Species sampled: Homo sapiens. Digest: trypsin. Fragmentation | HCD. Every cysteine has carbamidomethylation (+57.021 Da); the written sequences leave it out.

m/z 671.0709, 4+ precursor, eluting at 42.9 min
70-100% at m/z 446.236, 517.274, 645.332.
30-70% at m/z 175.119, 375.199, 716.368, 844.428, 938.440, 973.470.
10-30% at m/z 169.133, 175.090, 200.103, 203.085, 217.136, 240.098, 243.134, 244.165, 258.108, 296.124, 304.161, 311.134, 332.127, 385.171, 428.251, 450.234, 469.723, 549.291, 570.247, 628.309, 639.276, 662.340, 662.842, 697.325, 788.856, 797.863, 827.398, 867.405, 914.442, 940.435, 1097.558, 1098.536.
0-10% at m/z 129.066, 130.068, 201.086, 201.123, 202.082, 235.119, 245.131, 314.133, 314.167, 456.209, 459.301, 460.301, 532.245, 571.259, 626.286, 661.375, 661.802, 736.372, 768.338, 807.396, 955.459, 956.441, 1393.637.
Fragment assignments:
175.119,y1 +R
304.161,y2 +E
375.199,y3 +A
446.236,y4 +A
517.274,y5 +A
645.332,y6 +Q
716.368,y7 +A
844.428,y8 +Q
973.470,y9 +E
203.085,b2 +MA
332.127,b3 +E
768.338,b7
867.405,b8 +V
938.440,b9 +A
469.723,b9²⁺
626.286,b12²⁺ +PSE
661.802,b13²⁺ +A
1393.637,b14 +A
697.325,b14²⁺
797.863,b16²⁺ +NS
628.309,y6-NH3
314.167,y6-H2O²⁺
827.398,y8-NH3
955.459,y9-H2O
956.441,y9-NH3
788.856,b16-H2O²⁺
175.090,a2
200.103,int(QA)
201.086,int(AE)
201.123,int(SL)
202.082,int(NS)
240.098,int(EQ-H2O)
243.134,int(EI)
258.108,int(EQ)
296.124,int(PSE-H2O)
314.133,int(PSE)
385.171,int(APSE)
456.209,int(PSEAA)
First choice: MAEIGEHVAPSEAANSLEQAQAAAER picked at isotope +1 0.90
Modifications: none; Explained intensity: 76%; Organism: Homo sapiens; Measured neutral mass: 2680.254 Da (M+1 peak); Residues the ladder does not order: M1-A2, I4-H7, P10-E12, N15-S16